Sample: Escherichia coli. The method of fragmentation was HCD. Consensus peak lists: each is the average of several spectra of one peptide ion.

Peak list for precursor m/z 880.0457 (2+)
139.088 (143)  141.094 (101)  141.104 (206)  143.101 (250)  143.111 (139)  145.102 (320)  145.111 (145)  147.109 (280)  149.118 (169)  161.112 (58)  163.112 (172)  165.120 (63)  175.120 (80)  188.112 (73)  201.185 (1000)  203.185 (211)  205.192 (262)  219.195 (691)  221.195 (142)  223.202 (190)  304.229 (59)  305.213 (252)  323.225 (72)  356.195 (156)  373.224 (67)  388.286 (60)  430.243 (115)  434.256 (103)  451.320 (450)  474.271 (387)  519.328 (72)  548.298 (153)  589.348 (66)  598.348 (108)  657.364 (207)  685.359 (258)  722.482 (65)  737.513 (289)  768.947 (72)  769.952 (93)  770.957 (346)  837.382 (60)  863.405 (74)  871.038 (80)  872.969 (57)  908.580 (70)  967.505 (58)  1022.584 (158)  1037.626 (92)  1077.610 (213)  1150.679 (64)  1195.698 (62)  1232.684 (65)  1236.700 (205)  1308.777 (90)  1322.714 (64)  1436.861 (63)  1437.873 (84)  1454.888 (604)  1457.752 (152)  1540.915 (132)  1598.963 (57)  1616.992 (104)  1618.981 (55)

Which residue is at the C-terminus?
It is lysine (K).

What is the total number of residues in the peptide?
Residue count: 8.

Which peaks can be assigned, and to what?
* 451.320 = y1 +K[+304.2054]
* 722.482 = y4 +GTI
* 1022.584 = y7 +GNE
* 737.513 = b1 +[+304.2054]-K[+304.2054]
* 908.580 = b3 +GN
* 1037.626 = b4 +E
* 1195.698 = b6 +GT
* 598.348 = b6++
* 1308.777 = b7 +I
* 1077.610 = b5-NH3
* 589.348 = b6-H2O++
* 871.038 = p-H2O++
* 305.213 = tag ion

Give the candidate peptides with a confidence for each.
[+304.2054]-K[+304.2054]GNEGTIK[+304.2054], probability 0.99

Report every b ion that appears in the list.
b1, b3, b4, b6 and b7.